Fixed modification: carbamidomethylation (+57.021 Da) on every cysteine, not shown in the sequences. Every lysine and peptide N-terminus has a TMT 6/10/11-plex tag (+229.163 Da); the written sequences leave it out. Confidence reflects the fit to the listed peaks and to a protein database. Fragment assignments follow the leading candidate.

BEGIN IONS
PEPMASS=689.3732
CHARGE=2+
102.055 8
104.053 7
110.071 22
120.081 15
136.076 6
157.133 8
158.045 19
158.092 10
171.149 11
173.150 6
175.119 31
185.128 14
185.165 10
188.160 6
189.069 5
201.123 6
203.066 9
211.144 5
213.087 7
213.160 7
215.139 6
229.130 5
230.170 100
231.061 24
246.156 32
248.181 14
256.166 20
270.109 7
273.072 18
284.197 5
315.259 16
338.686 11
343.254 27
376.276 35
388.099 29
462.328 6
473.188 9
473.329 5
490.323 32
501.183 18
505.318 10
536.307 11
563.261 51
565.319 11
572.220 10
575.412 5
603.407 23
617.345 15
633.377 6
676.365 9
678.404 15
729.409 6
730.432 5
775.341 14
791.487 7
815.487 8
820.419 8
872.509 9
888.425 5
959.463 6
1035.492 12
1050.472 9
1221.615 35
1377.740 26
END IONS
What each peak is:
y(1): 175.119
y(2): 246.156
y(5): 563.261
y(7): 775.341
y(8): 888.425
y(9): 1035.492
b(1): 343.254
b(2): 490.323
b(3): 603.407
b(5): 815.487
b(6): 872.509
y(1)-NH3: 158.092
y(2)-NH3: 229.130
a(1): 315.259
a(2): 462.328
a(3): 575.412
prec: 1377.740
internal PDG: 270.109
imm. E: 102.055
imm. M: 104.053
imm. F: 120.081
tag ion: 230.170
ID: LFLPDGMEAR
Probability: 0.99
PTMs: only the fixed ones; Calculated monoisotopic mass: 1376.7325 Da; Explained intensity: 47%; From protein: Sarcolemmal membrane-associated protein (SLMAP, Q14BN4); Location: 127-136; Precursor neutral mass: 1376.732 Da

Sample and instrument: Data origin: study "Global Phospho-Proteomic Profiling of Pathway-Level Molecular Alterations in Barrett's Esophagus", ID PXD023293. Sampled organism(s): Homo sapiens. Conditions of this sample: material: esophageal biopsy; multiplexed: Barrett's esophagus, paired adjacent normal and non-Barrett's control biopsies. Proteins were cut into peptides with trypsin. Measured on Q Exactive HF-X. Fragments with a clear isotope pattern were recalculated as singly charged ions.